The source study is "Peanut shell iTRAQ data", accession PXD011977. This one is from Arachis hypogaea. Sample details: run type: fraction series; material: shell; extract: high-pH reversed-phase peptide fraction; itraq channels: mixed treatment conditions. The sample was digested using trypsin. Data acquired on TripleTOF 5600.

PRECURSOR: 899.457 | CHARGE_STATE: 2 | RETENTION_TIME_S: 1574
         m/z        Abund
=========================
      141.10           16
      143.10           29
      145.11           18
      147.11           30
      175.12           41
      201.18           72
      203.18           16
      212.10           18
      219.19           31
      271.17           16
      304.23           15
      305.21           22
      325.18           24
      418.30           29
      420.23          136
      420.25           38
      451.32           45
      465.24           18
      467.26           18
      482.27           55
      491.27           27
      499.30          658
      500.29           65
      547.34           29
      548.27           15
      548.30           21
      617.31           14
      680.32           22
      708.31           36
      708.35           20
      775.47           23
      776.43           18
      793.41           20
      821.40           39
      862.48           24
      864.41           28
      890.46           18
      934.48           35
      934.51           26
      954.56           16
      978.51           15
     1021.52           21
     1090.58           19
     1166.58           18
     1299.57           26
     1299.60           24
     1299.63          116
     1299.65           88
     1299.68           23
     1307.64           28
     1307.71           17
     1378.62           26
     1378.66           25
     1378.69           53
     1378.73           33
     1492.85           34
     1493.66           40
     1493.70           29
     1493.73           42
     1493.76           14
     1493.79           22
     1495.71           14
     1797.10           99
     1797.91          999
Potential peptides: {"[iTRAQ8plex]-DAGC[Carbamidomethyl]LLSYDPNLR": "99%"}
Modifications: an iTRAQ 8-plex tag on the N-terminus and carbamidomethylation on C4
Share of listed intensity explained: 40%
Measured neutral mass: 1796.899 Da
Residues whose order the peaks leave open: Y8-D9, P10-L12
Labelled peaks: 175.12: y_1 | 271.17: y_2-NH3 | 325.18: int(PNL) | 420.23: b_1 | 482.27: y_4-NH3 | 491.27: b_2 | 499.30: y_4 | 548.30: b_3 | 617.31: y_10-NH3++ | 708.31: b_4 | 793.41: a_5 | 821.40: b_5 | 864.41: y_7 | 890.46: p-H2O++ | 934.51: b_6 | 1021.52: b_7 | 1090.58: y_9 | 1166.58: b_8-H2O | 1299.63: b_9 | 1307.64: y_11 | 1378.66: b_10-H2O | 1378.69: y_12 | 1493.70: b_11-NH3